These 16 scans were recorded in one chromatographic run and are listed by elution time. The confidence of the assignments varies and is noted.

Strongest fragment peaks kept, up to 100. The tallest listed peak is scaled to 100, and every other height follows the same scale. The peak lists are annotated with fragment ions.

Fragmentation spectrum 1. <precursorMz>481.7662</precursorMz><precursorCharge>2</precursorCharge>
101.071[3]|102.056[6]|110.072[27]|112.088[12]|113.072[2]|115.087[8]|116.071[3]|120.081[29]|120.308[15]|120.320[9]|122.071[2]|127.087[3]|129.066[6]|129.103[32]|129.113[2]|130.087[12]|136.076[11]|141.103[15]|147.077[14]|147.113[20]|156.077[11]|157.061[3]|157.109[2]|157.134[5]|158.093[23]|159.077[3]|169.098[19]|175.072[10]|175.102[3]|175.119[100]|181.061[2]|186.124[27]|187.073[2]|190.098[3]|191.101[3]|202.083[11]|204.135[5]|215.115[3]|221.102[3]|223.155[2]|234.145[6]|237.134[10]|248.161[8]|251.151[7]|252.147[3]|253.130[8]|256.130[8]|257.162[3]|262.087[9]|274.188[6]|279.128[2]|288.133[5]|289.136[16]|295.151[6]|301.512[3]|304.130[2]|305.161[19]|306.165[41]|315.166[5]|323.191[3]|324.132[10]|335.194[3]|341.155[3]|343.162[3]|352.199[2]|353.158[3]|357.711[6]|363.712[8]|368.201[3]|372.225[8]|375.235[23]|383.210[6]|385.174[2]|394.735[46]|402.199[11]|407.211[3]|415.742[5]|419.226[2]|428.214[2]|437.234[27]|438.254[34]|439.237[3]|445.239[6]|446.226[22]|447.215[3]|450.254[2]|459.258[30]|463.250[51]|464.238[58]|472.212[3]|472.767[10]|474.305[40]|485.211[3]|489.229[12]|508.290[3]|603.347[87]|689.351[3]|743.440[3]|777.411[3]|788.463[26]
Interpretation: unknown

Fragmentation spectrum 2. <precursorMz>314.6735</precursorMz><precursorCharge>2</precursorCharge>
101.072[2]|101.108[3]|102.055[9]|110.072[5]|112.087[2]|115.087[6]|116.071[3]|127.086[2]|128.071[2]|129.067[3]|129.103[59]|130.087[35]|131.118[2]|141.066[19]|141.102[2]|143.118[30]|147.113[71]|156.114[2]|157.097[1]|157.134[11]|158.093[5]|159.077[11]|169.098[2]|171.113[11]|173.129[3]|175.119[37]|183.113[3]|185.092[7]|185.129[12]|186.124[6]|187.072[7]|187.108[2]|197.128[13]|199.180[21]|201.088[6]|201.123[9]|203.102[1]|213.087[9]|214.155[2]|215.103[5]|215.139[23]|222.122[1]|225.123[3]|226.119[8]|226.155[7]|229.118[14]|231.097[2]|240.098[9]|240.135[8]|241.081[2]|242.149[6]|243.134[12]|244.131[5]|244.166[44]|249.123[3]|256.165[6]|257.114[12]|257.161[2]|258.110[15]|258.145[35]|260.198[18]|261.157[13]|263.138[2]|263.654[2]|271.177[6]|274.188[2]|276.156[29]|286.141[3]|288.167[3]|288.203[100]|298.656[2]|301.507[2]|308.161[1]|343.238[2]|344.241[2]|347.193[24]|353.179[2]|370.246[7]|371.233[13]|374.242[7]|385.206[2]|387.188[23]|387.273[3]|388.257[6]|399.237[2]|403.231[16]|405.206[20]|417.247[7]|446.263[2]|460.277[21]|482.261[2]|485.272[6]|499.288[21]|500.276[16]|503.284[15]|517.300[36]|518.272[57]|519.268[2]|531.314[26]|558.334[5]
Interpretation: none found

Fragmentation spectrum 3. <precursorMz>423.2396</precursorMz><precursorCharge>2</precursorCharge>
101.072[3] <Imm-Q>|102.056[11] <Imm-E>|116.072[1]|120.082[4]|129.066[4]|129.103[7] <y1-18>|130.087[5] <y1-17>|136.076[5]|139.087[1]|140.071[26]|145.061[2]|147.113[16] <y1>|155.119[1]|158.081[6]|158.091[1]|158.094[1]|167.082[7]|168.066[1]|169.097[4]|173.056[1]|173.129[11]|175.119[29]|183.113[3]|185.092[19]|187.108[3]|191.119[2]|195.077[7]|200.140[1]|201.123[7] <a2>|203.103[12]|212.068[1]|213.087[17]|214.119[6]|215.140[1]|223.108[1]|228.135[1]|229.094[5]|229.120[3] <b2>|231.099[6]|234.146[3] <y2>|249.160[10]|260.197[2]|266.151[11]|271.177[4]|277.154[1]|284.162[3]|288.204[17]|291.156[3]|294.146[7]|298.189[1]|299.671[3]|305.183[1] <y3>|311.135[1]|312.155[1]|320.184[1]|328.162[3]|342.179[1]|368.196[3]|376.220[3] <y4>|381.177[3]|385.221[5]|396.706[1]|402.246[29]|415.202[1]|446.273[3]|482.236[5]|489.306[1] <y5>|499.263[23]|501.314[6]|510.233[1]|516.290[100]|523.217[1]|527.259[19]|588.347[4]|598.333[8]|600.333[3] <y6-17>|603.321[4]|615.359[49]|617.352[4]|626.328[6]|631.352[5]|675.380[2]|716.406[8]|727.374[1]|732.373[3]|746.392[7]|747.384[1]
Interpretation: VEQIAASK
Reliability: 90%

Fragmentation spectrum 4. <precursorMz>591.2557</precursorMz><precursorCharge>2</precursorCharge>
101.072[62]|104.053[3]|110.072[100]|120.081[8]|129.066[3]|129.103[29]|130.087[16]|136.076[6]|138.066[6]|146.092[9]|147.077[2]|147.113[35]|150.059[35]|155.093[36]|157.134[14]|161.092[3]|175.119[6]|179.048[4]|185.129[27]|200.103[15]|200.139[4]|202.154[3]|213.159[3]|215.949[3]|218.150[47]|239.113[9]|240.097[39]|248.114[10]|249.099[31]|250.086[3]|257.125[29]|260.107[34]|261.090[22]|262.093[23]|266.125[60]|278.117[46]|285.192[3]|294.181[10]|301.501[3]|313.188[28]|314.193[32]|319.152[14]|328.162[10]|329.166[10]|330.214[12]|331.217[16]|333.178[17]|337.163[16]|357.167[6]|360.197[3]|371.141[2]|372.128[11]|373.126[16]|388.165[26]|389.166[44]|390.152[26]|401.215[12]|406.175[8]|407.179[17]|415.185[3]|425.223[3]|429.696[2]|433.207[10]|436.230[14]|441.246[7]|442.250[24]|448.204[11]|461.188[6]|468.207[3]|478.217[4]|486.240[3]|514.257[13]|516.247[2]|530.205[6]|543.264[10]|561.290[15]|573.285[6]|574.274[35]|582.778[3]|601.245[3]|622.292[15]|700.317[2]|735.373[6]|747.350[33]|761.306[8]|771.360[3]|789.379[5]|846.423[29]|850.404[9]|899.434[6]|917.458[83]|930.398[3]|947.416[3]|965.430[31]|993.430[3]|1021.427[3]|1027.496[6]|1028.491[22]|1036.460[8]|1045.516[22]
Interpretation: no reliable match
A peptide near this m/z would explain some peaks: HQAVGELDDAK (2+), giving y1 (147.113); y2 (218.150); b2 (266.125); y3 (333.178); b3 (337.163); b4 (436.230); y4 (448.204); y5 (561.290); b6 (622.292); y7 (747.350); y8 (846.423); b8 (850.404); y9 (917.458); b9 (965.430); y10 (1045.516)

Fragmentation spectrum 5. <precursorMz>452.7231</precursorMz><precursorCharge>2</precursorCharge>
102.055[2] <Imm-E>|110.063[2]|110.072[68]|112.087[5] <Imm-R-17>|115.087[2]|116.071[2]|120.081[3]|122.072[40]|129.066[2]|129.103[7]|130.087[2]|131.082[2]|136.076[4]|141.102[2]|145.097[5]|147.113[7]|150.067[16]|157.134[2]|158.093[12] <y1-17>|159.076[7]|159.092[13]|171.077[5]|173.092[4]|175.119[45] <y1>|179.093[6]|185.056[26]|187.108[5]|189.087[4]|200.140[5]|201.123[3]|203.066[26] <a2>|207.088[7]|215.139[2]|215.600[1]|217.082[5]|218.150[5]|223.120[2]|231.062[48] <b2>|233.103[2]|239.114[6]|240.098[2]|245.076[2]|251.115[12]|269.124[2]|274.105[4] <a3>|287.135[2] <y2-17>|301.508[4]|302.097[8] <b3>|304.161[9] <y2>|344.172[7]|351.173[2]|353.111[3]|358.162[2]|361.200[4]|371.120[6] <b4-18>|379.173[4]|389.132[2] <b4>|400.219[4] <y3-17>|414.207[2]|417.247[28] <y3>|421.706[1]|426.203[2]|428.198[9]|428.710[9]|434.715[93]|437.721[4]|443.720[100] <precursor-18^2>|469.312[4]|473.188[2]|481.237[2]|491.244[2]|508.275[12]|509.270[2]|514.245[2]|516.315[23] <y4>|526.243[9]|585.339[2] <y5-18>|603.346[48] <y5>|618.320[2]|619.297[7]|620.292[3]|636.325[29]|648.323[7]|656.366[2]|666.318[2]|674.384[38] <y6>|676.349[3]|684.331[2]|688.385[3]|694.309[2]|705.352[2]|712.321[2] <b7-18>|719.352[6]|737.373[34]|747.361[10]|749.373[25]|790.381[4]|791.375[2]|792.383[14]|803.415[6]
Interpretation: DDASVLER
Reliability: 95%

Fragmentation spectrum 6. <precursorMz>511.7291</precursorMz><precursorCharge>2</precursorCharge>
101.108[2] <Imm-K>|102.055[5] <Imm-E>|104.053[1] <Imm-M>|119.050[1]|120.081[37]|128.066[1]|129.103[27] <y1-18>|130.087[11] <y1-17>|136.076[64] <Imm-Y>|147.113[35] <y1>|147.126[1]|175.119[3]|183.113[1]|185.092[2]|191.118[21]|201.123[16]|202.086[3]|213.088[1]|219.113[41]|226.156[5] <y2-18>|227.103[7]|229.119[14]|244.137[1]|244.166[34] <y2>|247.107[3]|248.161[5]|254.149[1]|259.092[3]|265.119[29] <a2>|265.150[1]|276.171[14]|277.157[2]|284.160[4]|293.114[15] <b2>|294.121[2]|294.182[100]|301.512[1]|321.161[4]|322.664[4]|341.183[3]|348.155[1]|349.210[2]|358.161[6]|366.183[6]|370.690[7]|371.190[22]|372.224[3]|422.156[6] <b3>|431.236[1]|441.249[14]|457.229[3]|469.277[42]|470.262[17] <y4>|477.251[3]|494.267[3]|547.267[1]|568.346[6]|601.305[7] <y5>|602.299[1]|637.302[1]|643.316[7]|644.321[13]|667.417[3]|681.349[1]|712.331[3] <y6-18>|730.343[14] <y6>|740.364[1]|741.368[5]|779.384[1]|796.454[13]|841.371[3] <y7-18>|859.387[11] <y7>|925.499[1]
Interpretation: YEEMPEPK
Reliability: 95%

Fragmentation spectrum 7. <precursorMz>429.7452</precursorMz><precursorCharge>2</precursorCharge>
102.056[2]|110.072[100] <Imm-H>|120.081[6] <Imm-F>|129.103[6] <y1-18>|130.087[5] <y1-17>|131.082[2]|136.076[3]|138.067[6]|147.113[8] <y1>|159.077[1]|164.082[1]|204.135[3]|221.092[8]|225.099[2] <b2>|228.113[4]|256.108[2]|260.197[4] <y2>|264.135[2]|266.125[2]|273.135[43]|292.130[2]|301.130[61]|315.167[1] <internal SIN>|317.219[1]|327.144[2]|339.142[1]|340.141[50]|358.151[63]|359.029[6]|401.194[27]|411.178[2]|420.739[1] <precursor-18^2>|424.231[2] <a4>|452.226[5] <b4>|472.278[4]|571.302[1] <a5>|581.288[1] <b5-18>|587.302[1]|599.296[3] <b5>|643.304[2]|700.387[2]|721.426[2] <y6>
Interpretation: HSINFLK
Reliability: 25%
Other candidates: HSLNFLK [25%]; HKDAFLK [15%]

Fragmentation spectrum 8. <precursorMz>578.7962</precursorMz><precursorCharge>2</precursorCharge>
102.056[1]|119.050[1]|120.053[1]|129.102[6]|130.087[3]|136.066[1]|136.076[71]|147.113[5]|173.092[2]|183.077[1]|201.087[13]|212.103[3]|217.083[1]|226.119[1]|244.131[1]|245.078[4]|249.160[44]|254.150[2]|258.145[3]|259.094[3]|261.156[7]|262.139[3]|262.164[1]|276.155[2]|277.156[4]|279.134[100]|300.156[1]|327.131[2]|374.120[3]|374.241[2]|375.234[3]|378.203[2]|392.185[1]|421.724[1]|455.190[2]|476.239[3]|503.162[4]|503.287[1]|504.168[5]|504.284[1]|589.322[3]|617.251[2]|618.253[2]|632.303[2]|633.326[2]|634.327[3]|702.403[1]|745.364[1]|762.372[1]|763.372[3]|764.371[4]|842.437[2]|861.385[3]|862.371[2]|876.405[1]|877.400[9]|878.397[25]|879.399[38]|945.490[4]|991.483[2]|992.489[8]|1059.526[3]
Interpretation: no peptide assigned

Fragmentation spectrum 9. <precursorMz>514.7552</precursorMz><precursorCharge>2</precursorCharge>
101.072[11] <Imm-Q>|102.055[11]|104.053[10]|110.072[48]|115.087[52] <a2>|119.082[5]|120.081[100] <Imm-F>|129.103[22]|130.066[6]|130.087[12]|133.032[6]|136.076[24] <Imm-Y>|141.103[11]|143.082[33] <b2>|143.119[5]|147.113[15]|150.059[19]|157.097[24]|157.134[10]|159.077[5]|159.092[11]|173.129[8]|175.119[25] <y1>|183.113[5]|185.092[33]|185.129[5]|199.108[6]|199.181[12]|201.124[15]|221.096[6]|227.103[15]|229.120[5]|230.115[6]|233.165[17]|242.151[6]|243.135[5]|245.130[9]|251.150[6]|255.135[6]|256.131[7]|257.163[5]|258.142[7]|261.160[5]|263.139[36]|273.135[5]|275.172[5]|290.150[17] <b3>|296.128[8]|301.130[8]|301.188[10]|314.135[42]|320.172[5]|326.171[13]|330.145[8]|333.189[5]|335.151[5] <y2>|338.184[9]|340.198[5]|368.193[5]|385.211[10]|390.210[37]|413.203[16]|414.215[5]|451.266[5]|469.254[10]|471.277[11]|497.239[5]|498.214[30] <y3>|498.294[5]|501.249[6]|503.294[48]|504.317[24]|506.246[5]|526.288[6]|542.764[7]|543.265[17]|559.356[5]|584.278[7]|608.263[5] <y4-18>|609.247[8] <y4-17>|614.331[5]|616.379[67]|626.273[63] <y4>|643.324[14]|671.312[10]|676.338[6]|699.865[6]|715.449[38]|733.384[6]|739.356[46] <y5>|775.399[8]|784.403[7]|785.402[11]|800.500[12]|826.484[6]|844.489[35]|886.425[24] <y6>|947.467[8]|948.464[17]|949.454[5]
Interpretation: AAFLQYC(cam)R
Reliability: 90%

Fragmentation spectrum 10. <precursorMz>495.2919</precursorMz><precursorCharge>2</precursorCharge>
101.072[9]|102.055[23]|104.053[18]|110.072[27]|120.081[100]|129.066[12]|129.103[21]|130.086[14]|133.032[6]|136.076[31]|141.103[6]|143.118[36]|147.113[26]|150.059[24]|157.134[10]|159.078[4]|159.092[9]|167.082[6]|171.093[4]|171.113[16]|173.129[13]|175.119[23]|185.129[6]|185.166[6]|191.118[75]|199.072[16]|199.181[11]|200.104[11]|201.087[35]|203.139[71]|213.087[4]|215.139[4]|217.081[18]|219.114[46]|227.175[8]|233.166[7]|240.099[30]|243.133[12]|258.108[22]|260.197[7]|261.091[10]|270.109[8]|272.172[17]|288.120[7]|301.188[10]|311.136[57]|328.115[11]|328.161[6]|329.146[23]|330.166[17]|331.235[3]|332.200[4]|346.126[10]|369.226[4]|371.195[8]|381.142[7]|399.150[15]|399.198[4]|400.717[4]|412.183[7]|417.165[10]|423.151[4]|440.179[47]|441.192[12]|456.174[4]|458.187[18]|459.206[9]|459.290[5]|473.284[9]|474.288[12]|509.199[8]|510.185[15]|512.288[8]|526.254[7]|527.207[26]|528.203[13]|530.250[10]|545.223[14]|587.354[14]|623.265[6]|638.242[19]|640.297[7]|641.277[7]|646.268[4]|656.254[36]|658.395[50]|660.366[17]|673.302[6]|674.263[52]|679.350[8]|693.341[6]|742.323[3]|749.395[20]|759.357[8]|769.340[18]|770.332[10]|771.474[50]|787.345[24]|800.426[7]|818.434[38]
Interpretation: unknown

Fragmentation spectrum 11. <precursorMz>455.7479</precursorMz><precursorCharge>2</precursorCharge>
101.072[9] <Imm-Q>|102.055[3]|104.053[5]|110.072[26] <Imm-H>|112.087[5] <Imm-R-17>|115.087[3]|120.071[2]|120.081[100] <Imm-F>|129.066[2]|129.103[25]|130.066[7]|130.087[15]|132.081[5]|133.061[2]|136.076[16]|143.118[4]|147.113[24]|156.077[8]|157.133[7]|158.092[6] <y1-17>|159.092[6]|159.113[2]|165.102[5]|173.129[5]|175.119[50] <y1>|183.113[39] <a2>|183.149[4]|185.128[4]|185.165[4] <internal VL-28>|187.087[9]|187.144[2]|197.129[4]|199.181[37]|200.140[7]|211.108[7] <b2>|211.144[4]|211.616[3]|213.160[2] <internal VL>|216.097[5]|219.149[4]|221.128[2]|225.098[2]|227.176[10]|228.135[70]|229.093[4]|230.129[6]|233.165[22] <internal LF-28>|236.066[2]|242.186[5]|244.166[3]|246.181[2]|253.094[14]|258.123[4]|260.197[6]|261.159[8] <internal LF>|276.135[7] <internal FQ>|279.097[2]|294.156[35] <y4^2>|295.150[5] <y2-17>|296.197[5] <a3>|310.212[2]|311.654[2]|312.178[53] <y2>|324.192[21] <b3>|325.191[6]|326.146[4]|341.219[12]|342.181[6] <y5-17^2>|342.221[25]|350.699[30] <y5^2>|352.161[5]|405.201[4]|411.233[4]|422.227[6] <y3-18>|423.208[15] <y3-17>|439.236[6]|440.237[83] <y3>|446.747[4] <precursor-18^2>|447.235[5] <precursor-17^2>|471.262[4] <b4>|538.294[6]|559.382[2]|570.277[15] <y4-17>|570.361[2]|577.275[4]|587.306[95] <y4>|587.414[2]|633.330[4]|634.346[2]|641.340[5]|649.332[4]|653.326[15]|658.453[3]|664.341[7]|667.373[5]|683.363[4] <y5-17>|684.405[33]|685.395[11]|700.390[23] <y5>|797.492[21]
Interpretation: (pyro)-QVLFQHR
Reliability: 75%

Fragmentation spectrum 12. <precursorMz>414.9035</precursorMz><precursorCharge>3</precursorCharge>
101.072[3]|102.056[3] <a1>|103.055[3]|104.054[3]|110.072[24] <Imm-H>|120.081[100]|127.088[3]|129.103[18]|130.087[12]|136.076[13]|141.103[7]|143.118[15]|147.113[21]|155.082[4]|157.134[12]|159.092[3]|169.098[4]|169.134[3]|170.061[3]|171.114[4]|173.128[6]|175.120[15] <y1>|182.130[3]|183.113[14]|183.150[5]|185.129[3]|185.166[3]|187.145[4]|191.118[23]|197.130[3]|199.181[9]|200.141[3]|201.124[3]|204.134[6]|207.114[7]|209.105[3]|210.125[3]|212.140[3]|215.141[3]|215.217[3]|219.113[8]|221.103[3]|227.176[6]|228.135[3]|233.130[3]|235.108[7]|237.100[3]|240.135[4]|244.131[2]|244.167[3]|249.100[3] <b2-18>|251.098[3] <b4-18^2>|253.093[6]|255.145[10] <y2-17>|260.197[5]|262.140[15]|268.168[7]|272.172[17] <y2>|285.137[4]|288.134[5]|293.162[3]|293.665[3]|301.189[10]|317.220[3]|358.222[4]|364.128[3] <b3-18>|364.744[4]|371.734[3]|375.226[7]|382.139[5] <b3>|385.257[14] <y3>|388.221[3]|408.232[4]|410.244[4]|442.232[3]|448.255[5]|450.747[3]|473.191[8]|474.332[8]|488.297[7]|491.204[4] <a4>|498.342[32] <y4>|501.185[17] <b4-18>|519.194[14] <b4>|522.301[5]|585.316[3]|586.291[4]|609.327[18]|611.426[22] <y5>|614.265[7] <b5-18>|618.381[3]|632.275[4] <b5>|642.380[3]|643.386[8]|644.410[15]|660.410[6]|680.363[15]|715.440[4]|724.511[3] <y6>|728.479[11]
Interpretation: EHDHILIIPR
Reliability: 99%

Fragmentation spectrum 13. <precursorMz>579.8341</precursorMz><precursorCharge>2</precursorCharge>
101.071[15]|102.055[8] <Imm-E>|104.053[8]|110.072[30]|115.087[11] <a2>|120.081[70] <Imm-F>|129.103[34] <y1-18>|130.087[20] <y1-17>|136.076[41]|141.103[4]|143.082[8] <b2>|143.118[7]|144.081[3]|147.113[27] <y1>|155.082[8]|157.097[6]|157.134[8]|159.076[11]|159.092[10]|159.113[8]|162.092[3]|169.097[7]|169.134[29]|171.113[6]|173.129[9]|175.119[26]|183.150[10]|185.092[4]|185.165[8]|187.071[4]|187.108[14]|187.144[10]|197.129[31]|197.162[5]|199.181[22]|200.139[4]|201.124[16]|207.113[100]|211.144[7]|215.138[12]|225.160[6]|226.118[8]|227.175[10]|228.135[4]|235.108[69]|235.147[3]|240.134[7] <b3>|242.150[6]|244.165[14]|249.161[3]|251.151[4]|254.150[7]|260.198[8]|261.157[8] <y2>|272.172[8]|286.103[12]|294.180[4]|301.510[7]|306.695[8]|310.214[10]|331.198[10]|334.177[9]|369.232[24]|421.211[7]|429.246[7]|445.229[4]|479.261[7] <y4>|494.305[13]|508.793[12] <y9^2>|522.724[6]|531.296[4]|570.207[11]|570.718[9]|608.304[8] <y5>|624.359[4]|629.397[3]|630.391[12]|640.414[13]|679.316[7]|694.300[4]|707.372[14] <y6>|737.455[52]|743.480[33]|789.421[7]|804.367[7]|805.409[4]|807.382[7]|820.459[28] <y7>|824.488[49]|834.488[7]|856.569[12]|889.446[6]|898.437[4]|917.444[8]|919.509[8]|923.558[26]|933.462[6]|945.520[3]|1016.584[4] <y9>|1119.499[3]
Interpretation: AAPVIVEAFNK
Reliability: 90%
Another precursor seems to contribute: SFVSPPVLSPK (2+), giving b2 (235.108); y2 (244.165); y3 (331.198); b3 (334.177); b4 (421.211); y7 (737.455); y8 (824.488); y9 (923.558)

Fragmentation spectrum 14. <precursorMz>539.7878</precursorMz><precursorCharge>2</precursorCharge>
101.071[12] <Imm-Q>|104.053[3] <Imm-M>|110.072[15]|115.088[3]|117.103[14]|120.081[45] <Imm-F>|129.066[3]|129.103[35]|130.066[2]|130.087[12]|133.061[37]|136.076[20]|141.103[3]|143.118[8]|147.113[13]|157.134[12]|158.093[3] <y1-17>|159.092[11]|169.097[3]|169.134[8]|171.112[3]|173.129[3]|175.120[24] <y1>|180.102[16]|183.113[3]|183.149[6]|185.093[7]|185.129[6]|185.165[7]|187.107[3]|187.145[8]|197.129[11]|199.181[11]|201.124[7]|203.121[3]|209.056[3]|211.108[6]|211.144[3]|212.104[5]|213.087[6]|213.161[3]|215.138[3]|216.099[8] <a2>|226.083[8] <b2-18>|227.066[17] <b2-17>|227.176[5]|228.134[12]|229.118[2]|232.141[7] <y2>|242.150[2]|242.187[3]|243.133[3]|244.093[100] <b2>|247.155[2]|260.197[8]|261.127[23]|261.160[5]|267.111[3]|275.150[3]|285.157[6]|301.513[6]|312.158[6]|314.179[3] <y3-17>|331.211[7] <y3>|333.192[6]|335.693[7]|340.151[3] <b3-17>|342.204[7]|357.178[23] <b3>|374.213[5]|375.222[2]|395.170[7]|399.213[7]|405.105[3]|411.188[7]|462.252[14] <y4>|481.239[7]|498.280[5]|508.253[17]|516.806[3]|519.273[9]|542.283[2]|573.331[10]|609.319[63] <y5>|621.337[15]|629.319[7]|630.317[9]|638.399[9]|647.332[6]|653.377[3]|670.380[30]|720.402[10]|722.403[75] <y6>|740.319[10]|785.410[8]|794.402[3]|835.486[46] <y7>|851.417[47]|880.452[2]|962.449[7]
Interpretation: DQIIFMVGR
Reliability: 95%

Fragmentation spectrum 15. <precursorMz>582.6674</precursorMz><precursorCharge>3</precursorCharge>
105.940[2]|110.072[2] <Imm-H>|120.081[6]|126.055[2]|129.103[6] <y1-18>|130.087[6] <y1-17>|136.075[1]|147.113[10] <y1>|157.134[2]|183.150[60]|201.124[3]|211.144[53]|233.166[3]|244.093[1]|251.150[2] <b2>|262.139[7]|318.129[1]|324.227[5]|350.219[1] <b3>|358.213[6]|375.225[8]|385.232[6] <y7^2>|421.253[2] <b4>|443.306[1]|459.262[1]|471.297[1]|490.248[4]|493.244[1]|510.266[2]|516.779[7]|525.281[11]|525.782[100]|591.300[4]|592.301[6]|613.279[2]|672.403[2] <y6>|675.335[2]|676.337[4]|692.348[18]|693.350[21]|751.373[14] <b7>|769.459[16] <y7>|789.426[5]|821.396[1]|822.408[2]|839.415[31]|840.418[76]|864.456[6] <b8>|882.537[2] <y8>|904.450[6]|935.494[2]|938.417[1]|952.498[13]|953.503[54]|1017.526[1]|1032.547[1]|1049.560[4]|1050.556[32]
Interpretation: HLVASQDILPGQNLLK
Reliability: 90%
Another precursor seems to contribute: IPLFTTDLDK (2+), giving b2 (211.144); y2 (262.139); b3 (324.227); y3 (375.225); b4 (471.297); y4 (490.248); y5 (591.300); y6 (692.348); y7 (839.415); y8 (952.498)

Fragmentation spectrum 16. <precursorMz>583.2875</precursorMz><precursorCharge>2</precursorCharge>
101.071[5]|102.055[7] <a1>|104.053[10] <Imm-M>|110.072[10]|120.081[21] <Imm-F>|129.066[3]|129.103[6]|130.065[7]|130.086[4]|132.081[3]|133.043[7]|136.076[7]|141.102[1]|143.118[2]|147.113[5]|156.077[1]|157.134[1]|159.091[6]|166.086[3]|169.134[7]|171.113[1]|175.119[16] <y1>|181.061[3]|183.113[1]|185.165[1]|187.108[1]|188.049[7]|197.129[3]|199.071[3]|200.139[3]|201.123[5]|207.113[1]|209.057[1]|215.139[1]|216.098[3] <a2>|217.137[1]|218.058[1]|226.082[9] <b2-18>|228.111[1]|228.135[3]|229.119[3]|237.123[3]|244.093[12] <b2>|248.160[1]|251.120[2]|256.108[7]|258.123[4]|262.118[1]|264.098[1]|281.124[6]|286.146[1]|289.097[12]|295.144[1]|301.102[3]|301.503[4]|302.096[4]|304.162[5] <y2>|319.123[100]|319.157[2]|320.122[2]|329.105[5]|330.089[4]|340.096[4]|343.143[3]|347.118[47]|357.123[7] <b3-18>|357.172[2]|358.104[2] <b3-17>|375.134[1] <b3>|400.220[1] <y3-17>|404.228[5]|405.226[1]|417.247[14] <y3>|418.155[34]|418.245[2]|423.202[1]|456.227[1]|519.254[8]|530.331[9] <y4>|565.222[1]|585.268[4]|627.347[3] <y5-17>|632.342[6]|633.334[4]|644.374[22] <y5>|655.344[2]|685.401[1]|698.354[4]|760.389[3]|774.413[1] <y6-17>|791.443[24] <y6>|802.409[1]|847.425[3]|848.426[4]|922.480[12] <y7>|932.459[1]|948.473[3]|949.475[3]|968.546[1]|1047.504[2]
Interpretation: ENMFNILER
Reliability: 99%

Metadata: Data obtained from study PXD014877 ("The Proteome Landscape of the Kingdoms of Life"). Sample conditions: organism: Gallus gallus; fraction: high-pH fraction 7. Proteolytic enzyme: trypsin. MS/MS on Q Exactive, fragmentation by HCD.